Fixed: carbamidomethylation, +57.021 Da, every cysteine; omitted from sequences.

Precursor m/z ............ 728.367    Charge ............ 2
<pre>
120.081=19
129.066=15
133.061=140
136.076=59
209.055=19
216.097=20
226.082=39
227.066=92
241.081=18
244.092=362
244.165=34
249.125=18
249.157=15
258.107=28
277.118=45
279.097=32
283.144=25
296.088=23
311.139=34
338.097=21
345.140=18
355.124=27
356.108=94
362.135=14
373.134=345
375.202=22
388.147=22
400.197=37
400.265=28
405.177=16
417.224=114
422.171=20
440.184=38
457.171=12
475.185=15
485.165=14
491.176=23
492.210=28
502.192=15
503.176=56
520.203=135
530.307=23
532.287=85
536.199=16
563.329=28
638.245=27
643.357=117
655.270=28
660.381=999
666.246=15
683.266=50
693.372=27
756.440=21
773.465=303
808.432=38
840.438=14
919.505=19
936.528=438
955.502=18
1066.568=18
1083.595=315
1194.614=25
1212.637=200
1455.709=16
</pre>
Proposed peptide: DQEFYIPYRPK
P(correct): 99%
PTMs: none; Formula: C69H98N16O19; Backbone bonds with an ion: 8 of 10; Neutral mass: 1454.719 Da
Fragment ions:
120.081	immonium F
136.076	immonium Y
216.097	a2
226.082	b2-H2O
227.066	b2-NH3
244.092	b2
244.165	y2
249.125	EF-CO internal
258.107	QE internal
277.118	EF internal
283.144	FY-CO internal
311.139	FY internal
345.140	a3
355.124	b3-H2O
356.108	b3-NH3
373.134	b3
400.265	y3
405.177	QEF internal
417.224	PYR internal
422.171	EFY-H2O internal
440.184	EFY internal
492.210	a4
502.192	b4-H2O
503.176	b4-NH3
520.203	b4
530.307	IPYR internal
563.329	y4
643.357	y5-NH3
655.270	a5
660.381	y5
683.266	b5
756.440	y6-NH3
773.465	y6
919.505	y7-NH3
936.528	y7
1066.568	y8-NH3
1083.595	y8
1212.637	y9

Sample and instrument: The digestion used trypsin. Acquired on Orbitrap Fusion Lumos.